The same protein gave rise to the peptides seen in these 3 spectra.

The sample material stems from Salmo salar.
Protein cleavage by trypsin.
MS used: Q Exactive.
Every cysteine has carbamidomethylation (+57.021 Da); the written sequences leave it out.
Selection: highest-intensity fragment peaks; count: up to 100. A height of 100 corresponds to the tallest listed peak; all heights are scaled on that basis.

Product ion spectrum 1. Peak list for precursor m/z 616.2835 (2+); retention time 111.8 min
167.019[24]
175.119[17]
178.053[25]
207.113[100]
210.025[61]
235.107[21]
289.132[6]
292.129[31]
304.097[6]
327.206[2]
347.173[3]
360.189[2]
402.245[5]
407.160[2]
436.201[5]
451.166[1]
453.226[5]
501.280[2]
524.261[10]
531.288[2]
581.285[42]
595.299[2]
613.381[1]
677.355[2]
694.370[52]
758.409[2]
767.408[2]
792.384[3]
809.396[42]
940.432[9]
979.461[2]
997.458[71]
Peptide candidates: {"SFGMDLGAFMR": "99%"}
Peak labels:
175.12,y1
207.11,a2
235.11,b2
289.13,y2-17
292.13,b3
304.10,GMD internal
436.20,y3-17
451.17,FGMD internal
453.23,y3
524.26,y4
581.29,y5
694.37,y6
809.40,y7
940.43,y8
997.46,y9

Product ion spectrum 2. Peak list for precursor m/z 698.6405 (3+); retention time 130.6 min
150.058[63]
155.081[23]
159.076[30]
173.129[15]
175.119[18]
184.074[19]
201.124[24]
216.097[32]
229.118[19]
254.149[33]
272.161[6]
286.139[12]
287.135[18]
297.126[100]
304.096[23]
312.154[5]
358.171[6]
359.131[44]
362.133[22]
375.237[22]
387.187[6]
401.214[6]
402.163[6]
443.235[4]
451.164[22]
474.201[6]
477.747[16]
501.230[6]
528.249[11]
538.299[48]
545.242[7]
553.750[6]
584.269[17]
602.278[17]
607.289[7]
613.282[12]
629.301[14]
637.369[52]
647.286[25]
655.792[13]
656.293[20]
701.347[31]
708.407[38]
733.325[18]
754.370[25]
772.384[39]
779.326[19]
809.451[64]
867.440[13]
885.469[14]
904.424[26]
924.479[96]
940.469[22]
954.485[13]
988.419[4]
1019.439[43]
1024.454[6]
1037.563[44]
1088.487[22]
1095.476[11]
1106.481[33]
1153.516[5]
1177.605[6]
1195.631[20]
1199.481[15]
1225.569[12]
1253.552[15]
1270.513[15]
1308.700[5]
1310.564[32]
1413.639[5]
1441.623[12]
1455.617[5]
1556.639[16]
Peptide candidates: {"TGGAADRFGADSFGMDLGAFM": "99%"}
Peak labels:
150.06,y1
159.08,b2
216.10,b3
286.14,DLG internal
287.14,b4
297.13,y2
304.10,GMD internal
358.17,b5
451.16,FGMD internal
501.23,b11-18^2
553.75,b12^2
629.30,b7
655.79,b14^2
656.29,b14^2 13C
904.42,b10
988.42,y9
1019.44,b11
1088.49,b12-18
1106.48,b12
1253.55,b13
1310.56,b14
1441.62,b15
1556.64,b16

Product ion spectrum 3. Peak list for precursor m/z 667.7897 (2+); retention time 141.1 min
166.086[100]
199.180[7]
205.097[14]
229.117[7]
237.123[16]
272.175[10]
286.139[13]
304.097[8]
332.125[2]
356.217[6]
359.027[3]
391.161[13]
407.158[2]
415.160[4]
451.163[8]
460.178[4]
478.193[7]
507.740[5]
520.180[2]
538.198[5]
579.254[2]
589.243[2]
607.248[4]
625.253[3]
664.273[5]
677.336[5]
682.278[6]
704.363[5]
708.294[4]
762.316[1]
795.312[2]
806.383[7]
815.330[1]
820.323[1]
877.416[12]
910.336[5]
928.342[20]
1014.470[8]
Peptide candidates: {"FGADSFGMDLGAF": "99%"}
Peak labels:
166.09,y1
205.10,b2
229.12,DL internal
237.12,y2
286.14,DLG internal
304.10,GMD internal
391.16,b4
407.16,DSFG internal
451.16,FGMD internal
460.18,b5-18
478.19,b5
607.25,b6-18
625.25,b6
664.27,b7-18
682.28,b7
795.31,b8-18
910.34,b9-18
928.34,b9

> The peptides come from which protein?
Fibrinogen alpha chain (LOC106578169, A0A1S3N9Y0).

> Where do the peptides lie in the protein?
TGGAADRFGADSFGMDLGAFM (446-466), FGADSFGMDLGAF (453-465), SFGMDLGAFMR (457-467).

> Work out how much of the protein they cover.
22/503 residues (4%).